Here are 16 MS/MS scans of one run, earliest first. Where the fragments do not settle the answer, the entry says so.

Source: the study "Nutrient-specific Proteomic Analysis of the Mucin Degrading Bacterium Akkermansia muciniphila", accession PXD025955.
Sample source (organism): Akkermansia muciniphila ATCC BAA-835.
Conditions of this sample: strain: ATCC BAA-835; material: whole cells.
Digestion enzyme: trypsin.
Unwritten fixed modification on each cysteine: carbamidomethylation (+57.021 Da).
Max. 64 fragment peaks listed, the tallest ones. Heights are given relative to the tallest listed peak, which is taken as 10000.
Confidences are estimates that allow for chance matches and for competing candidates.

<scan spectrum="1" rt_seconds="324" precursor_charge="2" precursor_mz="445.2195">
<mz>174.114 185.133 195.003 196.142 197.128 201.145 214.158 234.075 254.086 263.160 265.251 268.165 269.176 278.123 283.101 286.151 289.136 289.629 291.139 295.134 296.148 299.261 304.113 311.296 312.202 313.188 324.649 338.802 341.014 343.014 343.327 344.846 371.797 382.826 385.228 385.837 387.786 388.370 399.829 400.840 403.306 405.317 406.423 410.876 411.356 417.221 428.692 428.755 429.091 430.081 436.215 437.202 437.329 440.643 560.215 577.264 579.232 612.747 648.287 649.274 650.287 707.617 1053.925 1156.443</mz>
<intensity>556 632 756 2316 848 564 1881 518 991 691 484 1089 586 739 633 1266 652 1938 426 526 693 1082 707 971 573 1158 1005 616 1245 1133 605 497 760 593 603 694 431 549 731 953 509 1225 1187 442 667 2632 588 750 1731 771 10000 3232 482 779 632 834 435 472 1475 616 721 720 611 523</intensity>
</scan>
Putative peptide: QLACNAGR
Est. probability: 0.85
Mass error: +1.0 ppm; Explained intensity: 31%; Cleavages seen: 3 of 7; Order taken from the database: Q1-L2, N5-R8
Marked peaks: y4 at 417.221, y6 at 648.287, y6^2 at 324.649, b3 at 313.188, y3-NH3 at 286.151, y5-NH3 at 560.215, a2 at 214.158, precursor-H2O^2 at 436.215

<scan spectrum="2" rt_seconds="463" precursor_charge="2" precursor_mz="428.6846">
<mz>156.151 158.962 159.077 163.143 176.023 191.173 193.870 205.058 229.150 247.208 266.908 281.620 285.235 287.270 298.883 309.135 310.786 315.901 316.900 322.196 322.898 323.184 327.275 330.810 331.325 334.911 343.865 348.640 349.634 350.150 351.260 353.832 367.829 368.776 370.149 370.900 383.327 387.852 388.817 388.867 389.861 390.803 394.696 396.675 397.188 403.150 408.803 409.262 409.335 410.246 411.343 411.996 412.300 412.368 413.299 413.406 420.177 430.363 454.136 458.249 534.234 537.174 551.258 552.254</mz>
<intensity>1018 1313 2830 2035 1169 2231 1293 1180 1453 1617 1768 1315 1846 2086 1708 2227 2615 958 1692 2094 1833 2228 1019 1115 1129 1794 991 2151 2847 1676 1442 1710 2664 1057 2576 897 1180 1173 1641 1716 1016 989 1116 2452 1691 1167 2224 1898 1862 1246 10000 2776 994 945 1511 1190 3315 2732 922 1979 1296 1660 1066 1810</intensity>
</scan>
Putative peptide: TGM[+15.9949]NDFR
Est. probability: 0.85
Mass error: +0.2 ppm; Explained intensity: 7%; Cleavages seen: 2 of 6; Order taken from the database: T1-G2, N4-R7
Marked peaks: y4 at 551.258, b2 at 159.077, y4-NH3 at 534.234, precursor-NH3^2 at 420.177

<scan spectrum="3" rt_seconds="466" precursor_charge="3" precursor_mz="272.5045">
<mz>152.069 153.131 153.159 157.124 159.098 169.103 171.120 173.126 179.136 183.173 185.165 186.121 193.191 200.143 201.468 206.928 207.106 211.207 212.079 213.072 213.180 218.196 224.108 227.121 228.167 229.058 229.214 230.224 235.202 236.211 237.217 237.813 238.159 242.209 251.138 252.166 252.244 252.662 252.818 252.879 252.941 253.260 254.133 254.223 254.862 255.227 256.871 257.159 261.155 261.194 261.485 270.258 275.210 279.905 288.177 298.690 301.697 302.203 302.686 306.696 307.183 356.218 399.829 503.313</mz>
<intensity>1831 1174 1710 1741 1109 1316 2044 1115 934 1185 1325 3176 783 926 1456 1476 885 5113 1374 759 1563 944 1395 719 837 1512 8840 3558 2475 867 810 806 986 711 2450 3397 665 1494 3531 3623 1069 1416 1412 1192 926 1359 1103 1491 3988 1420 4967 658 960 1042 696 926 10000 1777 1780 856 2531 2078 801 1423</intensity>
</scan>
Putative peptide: NVVIDKK
Est. probability: 0.65
Marked peaks: y2 at 275.210, y4 at 503.313, y4^2 at 252.166, y5^2 at 301.697, y5^3 at 201.468, a2 at 186.121

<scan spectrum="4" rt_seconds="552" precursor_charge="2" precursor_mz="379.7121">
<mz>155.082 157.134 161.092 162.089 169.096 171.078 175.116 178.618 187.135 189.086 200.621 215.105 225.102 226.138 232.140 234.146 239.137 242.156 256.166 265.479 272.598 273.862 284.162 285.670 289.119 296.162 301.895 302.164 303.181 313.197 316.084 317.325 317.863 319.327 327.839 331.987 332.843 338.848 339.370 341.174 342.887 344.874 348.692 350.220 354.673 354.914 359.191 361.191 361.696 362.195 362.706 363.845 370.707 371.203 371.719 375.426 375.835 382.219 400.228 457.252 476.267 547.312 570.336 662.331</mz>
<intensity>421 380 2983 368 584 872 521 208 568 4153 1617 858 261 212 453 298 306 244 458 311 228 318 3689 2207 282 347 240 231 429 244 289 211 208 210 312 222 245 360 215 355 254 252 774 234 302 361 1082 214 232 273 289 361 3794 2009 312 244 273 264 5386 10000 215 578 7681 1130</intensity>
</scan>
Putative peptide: STLGPAGR
Est. probability: 0.99
Mass error: +1.8 ppm; Explained intensity: 76%; Cleavages seen: 6 of 7; Order taken from the database: S1-T2
Marked peaks: y1 at 175.116, y2 at 232.140, y3 at 303.181, y4 at 400.228, y4^2 at 200.621, y5 at 457.252, y6 at 570.336, y6^2 at 285.670, b2 at 189.086, b4 at 359.191, y4-H2O at 382.219, b2-H2O at 171.078, b3-H2O at 284.162, a2 at 161.092, precursor-H2O^2 at 370.707, precursor-NH3^2 at 371.203, int. GP at 155.082, int. PA at 169.096

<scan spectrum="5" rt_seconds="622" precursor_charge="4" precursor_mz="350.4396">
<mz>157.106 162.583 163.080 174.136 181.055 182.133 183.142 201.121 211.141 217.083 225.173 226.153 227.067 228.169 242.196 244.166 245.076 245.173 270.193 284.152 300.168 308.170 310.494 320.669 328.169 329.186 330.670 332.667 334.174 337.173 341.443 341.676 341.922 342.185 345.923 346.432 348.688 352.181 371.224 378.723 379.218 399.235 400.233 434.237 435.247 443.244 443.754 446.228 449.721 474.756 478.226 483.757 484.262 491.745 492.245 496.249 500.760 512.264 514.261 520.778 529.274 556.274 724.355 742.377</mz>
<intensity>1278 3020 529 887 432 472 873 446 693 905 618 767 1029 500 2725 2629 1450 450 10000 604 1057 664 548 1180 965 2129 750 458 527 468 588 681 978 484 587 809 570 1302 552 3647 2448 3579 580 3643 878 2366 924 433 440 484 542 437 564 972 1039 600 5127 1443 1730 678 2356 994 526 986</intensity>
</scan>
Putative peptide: RLEDEVKGGGNPK
Est. probability: 0.99
Mass error: +2.1 ppm; Explained intensity: 63%; Cleavages seen: 7 of 12; Order taken from the database: R1-L2, G8-N11, P12-K13
Marked peaks: y2 at 244.166, y6 at 529.274, y7^2 at 329.186, y8^2 at 378.723, y9^2 at 443.244, y10^2 at 500.760, y10^3 at 334.174, b2 at 270.193, b3 at 399.235, b4 at 514.261, b6 at 742.377, y9-H2O^2 at 434.237, y10-H2O^2 at 491.745, y10-NH3^2 at 492.245, y11-H2O^2 at 556.274, b4-H2O at 496.249, b6-H2O at 724.355, b9-H2O^2 at 483.757, b10-H2O^2 at 512.264, a2 at 242.196, int. ED-CO at 217.083, int. ED-H2O at 227.067, int. VK at 228.169, int. ED at 245.076, int. KGGG at 300.168

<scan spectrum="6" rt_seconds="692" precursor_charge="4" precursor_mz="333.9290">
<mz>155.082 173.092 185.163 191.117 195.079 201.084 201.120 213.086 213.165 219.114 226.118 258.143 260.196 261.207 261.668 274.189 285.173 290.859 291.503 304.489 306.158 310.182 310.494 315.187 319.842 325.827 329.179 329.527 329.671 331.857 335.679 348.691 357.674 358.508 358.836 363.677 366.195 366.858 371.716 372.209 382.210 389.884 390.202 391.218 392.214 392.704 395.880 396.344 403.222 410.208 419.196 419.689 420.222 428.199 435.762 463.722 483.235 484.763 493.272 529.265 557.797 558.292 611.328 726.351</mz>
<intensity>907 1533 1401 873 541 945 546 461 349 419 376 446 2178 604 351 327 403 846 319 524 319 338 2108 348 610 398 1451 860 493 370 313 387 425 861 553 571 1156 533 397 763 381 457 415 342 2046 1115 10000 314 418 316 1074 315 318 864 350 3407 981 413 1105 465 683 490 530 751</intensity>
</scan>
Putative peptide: FAEDKNRPDLK
Est. probability: 0.99
Mass error: +2.6 ppm; Explained intensity: 34%; Cleavages seen: 6 of 10; Order taken from the database: N6-D9, L10-K11
Marked peaks: y2 at 260.196, y6^2 at 371.716, y7^2 at 435.762, y8^2 at 493.272, y9^2 at 557.797, y10^3 at 395.880, b2 at 219.114, b9^3 at 358.508, y8-NH3^2 at 484.763, a2 at 191.117, precursor-NH3^4 at 329.671, int. NRPD at 483.235

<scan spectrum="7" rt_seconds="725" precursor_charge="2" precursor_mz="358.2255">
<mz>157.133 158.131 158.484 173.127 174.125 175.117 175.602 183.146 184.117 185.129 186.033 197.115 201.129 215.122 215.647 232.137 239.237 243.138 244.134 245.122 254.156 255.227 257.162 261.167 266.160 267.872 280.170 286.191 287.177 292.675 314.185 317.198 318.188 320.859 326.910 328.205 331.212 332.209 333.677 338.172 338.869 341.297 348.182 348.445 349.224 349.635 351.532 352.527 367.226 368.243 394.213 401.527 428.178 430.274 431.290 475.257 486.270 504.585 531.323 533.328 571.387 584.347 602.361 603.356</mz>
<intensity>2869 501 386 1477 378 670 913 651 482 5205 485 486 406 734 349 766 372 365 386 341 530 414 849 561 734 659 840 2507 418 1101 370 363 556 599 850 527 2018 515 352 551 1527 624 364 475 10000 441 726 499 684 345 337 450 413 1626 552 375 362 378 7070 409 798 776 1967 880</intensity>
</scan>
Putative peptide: IATVVGR
Est. probability: 0.90
Mass error: -3.3 ppm; Explained intensity: 54%; Cleavages seen: 6 of 6; Order taken from the database: none
Marked peaks: y1 at 175.117, y2 at 232.137, y3 at 331.212, y4 at 430.274, y5 at 531.323, y6 at 602.361, b2 at 185.129, y3-NH3 at 314.185, y5-H2O^2 at 257.162, y6-H2O at 584.347, y6-H2O^2 at 292.675, a2 at 157.133, precursor-H2O^2 at 349.224

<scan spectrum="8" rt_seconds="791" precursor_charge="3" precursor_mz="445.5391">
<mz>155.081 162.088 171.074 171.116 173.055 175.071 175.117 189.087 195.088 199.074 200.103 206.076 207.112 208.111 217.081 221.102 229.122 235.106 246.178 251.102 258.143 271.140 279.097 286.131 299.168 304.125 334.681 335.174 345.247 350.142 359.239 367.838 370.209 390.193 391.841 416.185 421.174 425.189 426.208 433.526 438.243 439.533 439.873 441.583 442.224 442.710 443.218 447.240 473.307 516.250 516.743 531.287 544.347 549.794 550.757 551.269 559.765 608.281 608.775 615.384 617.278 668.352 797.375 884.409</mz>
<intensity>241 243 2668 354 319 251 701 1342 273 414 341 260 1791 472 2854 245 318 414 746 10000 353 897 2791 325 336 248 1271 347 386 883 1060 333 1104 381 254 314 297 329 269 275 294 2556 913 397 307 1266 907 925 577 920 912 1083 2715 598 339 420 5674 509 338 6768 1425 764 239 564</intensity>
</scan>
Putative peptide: TDSFSEHGDLAR
Est. probability: 0.99
Mass error: +4.2 ppm; Explained intensity: 35%; Cleavages seen: 9 of 11; Order taken from the database: G8-D9, L10-A11
Marked peaks: y1 at 175.117, y3 at 359.239, y5 at 531.287, y6 at 668.352, y6^2 at 334.681, y7 at 797.375, y8 at 884.409, y8^2 at 442.710, y9^2 at 516.250, y10^2 at 559.765, y11^2 at 617.278, b2 at 217.081, y4-NH3^2 at 229.122, y7-H2O^2 at 390.193, y10-H2O^2 at 550.757, y11-H2O^2 at 608.281, y11-NH3^2 at 608.775, b2-H2O at 199.074, a2 at 189.087, precursor-H2O^3 at 439.533

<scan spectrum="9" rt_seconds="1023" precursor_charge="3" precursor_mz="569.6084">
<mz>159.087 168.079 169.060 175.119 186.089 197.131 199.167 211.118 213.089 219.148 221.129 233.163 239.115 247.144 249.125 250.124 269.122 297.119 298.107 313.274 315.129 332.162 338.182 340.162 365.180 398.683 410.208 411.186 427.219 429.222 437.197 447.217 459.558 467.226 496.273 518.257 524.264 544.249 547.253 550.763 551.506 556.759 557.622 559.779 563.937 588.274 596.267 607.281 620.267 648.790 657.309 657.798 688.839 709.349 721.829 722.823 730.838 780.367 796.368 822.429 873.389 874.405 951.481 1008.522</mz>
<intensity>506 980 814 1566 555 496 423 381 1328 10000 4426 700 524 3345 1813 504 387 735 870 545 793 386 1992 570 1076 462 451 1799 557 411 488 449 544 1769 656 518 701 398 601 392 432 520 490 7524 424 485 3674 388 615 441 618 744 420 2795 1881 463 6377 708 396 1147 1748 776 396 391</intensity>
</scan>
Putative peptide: FVFTTHTPEEAGNEK
Est. probability: 0.90
Mass error: +5.0 ppm; Explained intensity: 35%; Cleavages seen: 6 of 14; Order taken from the database: T4-T7, P8-E10, G12-K15
Marked peaks: y4 at 447.217, y5 at 518.257, y8 at 873.389, y8^2 at 437.197, y12^2 at 657.309, y13^2 at 730.838, y14^2 at 780.367, b2 at 247.144, y10-H2O^2 at 547.253, y12-NH3^2 at 648.790, y13-H2O^2 at 721.829, a2 at 219.148, precursor-NH3^3 at 563.937, int. TTH at 340.162

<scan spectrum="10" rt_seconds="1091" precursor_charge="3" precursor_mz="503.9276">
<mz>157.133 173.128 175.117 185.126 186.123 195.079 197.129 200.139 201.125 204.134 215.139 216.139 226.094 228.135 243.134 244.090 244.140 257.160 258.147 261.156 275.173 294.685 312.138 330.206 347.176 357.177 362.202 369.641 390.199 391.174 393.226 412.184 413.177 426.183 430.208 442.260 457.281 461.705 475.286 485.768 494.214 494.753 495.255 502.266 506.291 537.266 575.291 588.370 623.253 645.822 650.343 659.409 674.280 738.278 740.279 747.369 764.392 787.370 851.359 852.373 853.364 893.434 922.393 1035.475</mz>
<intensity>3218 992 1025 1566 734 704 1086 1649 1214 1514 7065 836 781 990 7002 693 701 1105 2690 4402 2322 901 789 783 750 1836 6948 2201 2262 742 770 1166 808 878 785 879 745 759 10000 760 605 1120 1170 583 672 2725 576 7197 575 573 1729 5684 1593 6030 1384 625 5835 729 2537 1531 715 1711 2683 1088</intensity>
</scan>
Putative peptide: KAM[+15.9949]M[+15.9949]EDIAILTGGK
Est. probability: 0.99
Mass error: +2.1 ppm; Explained intensity: 58%; Cleavages seen: 11 of 13; Order taken from the database: K1-A2, G13-K14
Marked peaks: y2 at 204.134, y3 at 261.156, y4 at 362.202, y5 at 475.286, y6 at 588.370, y6^2 at 294.685, y7 at 659.409, y7^2 at 330.206, b2 at 200.139, b3 at 347.176, b4 at 494.214, b5 at 623.253, b6 at 738.278, b6^2 at 369.641, b7 at 851.359, b7^2 at 426.183, b8 at 922.393, b8^2 at 461.705, b9 at 1035.475, y2-H2O at 186.123, y5-H2O at 457.281, b4-CH4SO at 430.208, b6-CH4SO at 674.280, int. IA-CO at 157.133, int. IA at 185.126, int. LT-H2O at 197.129, int. LT at 215.139

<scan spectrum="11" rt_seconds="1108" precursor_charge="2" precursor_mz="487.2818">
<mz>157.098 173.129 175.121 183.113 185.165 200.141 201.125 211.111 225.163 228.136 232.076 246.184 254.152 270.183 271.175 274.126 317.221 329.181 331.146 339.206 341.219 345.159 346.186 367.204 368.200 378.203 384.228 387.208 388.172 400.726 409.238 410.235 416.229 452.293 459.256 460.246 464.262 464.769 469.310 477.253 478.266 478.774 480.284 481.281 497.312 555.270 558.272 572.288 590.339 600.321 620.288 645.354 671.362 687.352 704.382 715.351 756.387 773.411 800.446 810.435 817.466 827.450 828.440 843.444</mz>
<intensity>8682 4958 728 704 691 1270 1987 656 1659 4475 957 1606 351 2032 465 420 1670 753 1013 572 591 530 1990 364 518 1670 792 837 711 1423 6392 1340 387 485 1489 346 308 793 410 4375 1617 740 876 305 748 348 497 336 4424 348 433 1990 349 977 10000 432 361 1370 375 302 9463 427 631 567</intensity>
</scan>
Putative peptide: GVLNICAVK
Est. probability: 0.99
Mass error: +6.6 ppm; Explained intensity: 65%; Cleavages seen: 7 of 8; Order taken from the database: G1-V2
Marked peaks: y2 at 246.184, y3 at 317.221, y4 at 477.253, y5 at 590.339, y6 at 704.382, y7 at 817.466, y7^2 at 409.238, b2 at 157.098, b3 at 270.183, b4 at 384.228, b5 at 497.312, b8 at 827.450, y6-NH3 at 687.352, y7-NH3 at 800.446, y7-NH3^2 at 400.726, b4-NH3 at 367.204, b5-NH3 at 480.284, precursor-NH3^2 at 478.774, int. LN-CO at 200.141, int. LN at 228.136, int. CA at 232.076, int. IC at 274.126, int. CAV at 331.146, int. LNI at 341.219, int. ICA at 345.159

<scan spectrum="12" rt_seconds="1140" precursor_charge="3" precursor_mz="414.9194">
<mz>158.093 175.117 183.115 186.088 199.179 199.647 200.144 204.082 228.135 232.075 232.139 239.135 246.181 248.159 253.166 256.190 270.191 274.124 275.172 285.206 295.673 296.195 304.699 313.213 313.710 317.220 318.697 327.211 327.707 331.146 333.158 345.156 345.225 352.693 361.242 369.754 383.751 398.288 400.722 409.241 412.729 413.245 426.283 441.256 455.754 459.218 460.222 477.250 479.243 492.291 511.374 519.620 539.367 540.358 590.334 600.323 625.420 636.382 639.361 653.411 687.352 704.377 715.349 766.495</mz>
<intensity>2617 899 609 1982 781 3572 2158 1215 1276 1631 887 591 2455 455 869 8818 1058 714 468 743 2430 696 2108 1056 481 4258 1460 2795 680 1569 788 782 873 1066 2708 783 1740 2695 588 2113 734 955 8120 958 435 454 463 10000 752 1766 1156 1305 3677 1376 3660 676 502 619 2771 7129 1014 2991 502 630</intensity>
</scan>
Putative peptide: LRGVLNICAVK
Est. probability: 0.99
Mass error: +6.9 ppm; Explained intensity: 57%; Cleavages seen: 8 of 10; Order taken from the database: L1-R2, V10-K11
Marked peaks: y2 at 246.181, y3 at 317.220, y4 at 477.250, y5 at 590.334, y5^2 at 295.673, y6 at 704.377, y6^2 at 352.693, b2 at 270.191, b3 at 327.211, b4 at 426.283, b5 at 539.367, b6 at 653.411, b7 at 766.495, b7^2 at 383.751, y4-NH3 at 460.222, y6-NH3 at 687.352, y7-NH3^2 at 400.722, b2-NH3 at 253.166, b6-NH3 at 636.382, b6-NH3^2 at 318.697, a4 at 398.288, a5 at 511.374, a6 at 625.420, int. CA-CO at 204.082, int. LN at 228.135, int. CA at 232.075, int. IC at 274.124, int. CAV at 331.146

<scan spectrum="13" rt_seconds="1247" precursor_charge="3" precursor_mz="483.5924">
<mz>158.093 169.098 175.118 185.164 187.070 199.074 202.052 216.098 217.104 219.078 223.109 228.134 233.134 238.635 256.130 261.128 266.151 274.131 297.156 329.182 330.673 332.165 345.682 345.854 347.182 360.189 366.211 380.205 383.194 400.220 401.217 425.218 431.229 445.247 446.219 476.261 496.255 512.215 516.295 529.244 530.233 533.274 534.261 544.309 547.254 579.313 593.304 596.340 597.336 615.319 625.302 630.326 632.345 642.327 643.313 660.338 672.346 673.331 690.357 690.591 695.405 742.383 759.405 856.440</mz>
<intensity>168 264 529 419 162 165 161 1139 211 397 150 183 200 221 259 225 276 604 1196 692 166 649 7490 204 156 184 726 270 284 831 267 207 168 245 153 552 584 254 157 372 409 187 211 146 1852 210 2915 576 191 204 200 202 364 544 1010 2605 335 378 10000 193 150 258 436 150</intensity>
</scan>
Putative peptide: TNLAM[+15.9949]LVPPASYR
Est. probability: 0.99
Mass error: +4.2 ppm; Explained intensity: 85%; Cleavages seen: 10 of 12; Order taken from the database: T1-N2, S11-Y12
Marked peaks: y1 at 175.118, y3 at 425.218, y4 at 496.255, y5 at 593.304, y5^2 at 297.156, y6 at 690.357, y6^2 at 345.682, b2 at 216.098, b3 at 329.182, b4 at 400.220, b5 at 547.254, b6 at 660.338, b7 at 759.405, y1-NH3 at 158.093, y6-H2O at 672.346, y6-NH3 at 673.331, b2-NH3 at 199.074, b4-NH3 at 383.194, b5-H2O at 529.244, b5-NH3 at 530.233, b6-CH4SO at 596.340, b6-H2O at 642.327, b6-NH3 at 643.313, b7-CH4SO at 695.405, b7-NH3 at 742.383, a6 at 632.345, int. PA at 169.098, int. AM[+15.9949] at 219.078, int. NL at 228.134, int. M[+15.9949]L-CO at 233.134, int. PAS at 256.130, int. M[+15.9949]L at 261.128, int. PPA at 266.151, int. LAM[+15.9949] at 332.165, int. AM[+15.9949]LV at 431.229, int. LAM[+15.9949]L at 445.247

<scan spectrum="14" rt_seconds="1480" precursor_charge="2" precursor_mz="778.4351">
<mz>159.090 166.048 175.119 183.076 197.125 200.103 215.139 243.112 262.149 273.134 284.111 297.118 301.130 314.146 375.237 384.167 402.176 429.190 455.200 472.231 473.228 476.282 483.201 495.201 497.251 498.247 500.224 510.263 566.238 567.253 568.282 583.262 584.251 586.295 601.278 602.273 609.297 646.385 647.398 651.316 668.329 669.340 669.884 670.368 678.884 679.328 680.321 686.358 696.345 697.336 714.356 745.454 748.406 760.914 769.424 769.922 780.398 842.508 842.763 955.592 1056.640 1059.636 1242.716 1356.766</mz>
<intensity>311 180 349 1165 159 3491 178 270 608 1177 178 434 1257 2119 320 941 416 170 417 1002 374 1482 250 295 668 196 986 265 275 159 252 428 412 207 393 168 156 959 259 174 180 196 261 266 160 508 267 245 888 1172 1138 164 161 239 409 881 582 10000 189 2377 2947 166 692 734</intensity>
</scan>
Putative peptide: AQNWTLPVGITLSR
Est. probability: 0.99
Mass error: +2.5 ppm; Explained intensity: 85%; Cleavages seen: 11 of 13; Order taken from the database: A1-Q2, G9-I10
Marked peaks: y1 at 175.119, y2 at 262.149, y3 at 375.237, y4 at 476.282, y6 at 646.385, y7 at 745.454, y8 at 842.508, y9 at 955.592, y10 at 1056.640, y11 at 1242.716, y12 at 1356.766, y12^2 at 678.884, b2 at 200.103, b3 at 314.146, b4 at 500.224, b5 at 601.278, b6 at 714.356, y12-H2O^2 at 669.884, y12-NH3^2 at 670.368, b2-NH3 at 183.076, b3-NH3 at 297.118, b4-NH3 at 483.201, b5-H2O at 583.262, b5-NH3 at 584.251, b6-H2O at 696.345, b6-NH3 at 697.336, a4 at 472.231, a6 at 686.358, precursor-H2O^2 at 769.424, precursor-NH3^2 at 769.922, int. TL at 215.139, int. NW-CO at 273.134, int. NW at 301.130, int. NWT-H2O at 384.167, int. NWT at 402.176, int. QNW at 429.190, imm(W) at 159.090

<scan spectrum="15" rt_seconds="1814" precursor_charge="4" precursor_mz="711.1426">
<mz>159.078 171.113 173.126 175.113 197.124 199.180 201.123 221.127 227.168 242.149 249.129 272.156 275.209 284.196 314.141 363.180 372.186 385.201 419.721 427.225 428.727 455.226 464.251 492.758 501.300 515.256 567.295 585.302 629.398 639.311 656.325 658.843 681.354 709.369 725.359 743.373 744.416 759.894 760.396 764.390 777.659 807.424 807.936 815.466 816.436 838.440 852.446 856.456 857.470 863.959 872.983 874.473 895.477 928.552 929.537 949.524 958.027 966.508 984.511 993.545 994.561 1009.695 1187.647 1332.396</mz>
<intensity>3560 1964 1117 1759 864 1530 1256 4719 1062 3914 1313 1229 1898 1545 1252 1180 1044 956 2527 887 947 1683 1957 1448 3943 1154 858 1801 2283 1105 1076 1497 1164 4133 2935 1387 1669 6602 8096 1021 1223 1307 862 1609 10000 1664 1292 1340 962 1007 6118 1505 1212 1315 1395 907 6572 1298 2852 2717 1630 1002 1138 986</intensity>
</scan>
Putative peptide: SALQNAASIAGLLLTTECVIADKPEKK
Est. probability: 0.99
Mass error: +3.4 ppm; Explained intensity: 71%; Cleavages seen: 20 of 26; Order taken from the database: S1-A2, Q4-A6, C18-V19, P24-E25
Marked peaks: y2 at 275.209, y4 at 501.300, y5 at 629.398, y6 at 744.416, y7 at 815.466, y8 at 928.552, y10 at 1187.647, y11^2 at 658.843, y12^2 at 709.369, y13^2 at 759.894, y14^2 at 816.436, y15^2 at 872.983, y16^2 at 929.537, y17^2 at 958.027, y18^2 at 993.545, y24^3 at 857.470, b2 at 159.078, b3 at 272.156, b6 at 585.302, b7 at 656.325, b8 at 743.373, b9 at 856.456, b11 at 984.511, y4-H2O^2 at 242.149, y14-H2O^2 at 807.424, y14-NH3^2 at 807.936, y15-H2O^2 at 863.959, y17-NH3^2 at 949.524, b6-H2O at 567.295, b7-NH3 at 639.311, b8-H2O at 725.359, b9-H2O at 838.440, b11-H2O at 966.508, int. GL at 171.113, int. SI at 201.123, int. GLL at 284.196, y13^2 isotope at 760.396

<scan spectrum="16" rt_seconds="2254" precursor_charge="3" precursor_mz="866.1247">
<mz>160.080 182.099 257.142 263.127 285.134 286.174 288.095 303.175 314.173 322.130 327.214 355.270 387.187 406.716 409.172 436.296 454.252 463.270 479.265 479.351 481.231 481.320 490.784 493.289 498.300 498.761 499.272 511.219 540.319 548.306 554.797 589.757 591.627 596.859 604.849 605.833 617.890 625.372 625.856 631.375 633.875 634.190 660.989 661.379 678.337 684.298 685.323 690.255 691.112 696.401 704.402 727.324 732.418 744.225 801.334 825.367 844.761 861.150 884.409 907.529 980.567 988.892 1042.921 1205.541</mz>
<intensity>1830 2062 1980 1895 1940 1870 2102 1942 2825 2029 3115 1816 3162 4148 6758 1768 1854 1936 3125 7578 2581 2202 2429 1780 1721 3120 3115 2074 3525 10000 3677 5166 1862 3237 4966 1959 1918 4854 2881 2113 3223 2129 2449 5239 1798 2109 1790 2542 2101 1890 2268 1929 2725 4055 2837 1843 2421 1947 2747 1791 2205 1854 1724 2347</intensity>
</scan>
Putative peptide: MPAIIAGAAIAVLGAAAYAVTGYM[+15.9949]GEK
Est. probability: 0.60
Marked peaks: y7 at 801.334, y11 at 1205.541, b11 at 980.567